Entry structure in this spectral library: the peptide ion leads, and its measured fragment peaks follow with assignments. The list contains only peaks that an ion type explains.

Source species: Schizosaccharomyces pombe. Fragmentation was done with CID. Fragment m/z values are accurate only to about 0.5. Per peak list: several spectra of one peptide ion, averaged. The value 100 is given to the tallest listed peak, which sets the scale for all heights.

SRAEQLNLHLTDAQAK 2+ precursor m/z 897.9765
417.30 43 y4
444.40 16 b4
525.50 33 b9²⁺
582.00 21 b10²⁺
632.50 19 b11²⁺
633.30 33 y6
685.40 15 b6
690.10 73 b12²⁺
725.60 51 b13²⁺
746.50 37 y7
789.50 100 b14²⁺
799.40 53 b7
800.50 18 b7 13C
825.10 93 b15²⁺
854.50 14 y15²⁺
912.50 57 b8
1049.50 93 b9
1050.50 43 b9 13C
1162.60 63 b10
1163.70 27 b10 13C
1263.80 15 b11
1378.60 90 b12
1379.60 49 b12 13C
1449.70 15 b13
Estimated probability: 99%

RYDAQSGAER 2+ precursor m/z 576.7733
175.10 16 y1
418.20 11 b3-NH3
435.30 62 b3
436.30 14 b3 13C
506.20 9 b4
567.50 100 parent-H2O²⁺
634.50 8 b5
718.30 84 y7
719.30 23 y7 13C
721.30 8 b6
778.40 11 b7
833.50 14 y8
849.50 11 b8
950.40 8 a9
961.40 8 b9-NH3
978.40 33 b9
979.60 13 b9 13C
996.40 15 y9
997.40 9 y9 13C
Estimated probability: 99%